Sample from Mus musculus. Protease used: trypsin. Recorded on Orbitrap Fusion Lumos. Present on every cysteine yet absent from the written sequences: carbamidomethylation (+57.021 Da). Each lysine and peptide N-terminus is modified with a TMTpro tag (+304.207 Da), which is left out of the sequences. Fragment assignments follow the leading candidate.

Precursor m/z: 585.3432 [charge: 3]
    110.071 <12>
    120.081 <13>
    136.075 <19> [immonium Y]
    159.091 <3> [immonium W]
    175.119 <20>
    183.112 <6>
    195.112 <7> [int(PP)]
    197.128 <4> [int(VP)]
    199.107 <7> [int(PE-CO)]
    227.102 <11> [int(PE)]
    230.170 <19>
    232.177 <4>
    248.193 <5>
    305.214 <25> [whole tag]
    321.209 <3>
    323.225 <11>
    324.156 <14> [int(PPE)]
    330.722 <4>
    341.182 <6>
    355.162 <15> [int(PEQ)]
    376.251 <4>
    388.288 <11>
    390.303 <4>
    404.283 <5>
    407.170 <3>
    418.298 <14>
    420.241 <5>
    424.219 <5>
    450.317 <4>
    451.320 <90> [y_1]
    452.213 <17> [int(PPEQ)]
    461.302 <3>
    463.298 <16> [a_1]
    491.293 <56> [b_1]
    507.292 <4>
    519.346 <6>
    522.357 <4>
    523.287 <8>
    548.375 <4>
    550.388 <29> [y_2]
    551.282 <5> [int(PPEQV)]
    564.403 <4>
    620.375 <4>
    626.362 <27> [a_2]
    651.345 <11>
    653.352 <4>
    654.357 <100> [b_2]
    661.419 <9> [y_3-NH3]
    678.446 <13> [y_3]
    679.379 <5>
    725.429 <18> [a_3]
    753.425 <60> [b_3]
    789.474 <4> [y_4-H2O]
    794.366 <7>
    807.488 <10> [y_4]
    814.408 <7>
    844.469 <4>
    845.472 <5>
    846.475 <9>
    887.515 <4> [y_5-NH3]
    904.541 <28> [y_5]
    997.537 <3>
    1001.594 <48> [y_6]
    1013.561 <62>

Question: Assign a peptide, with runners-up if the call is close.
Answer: {"WYVPPEQVK": 0.99}

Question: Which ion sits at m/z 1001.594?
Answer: The peak at m/z 1001.594 comes from y_6, that is, the last 6 residues (PPEQVK), charge 1+.

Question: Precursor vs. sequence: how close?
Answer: The theoretical m/z is 585.3426, which gives an error of +1.0 ppm.

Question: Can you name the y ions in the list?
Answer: y1, y2, y3, y4, y5 and y6.

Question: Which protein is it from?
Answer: Arf-GAP domain and FG repeat-containing protein 2 (Agfg2, Q80WC7), residues 144 to 152.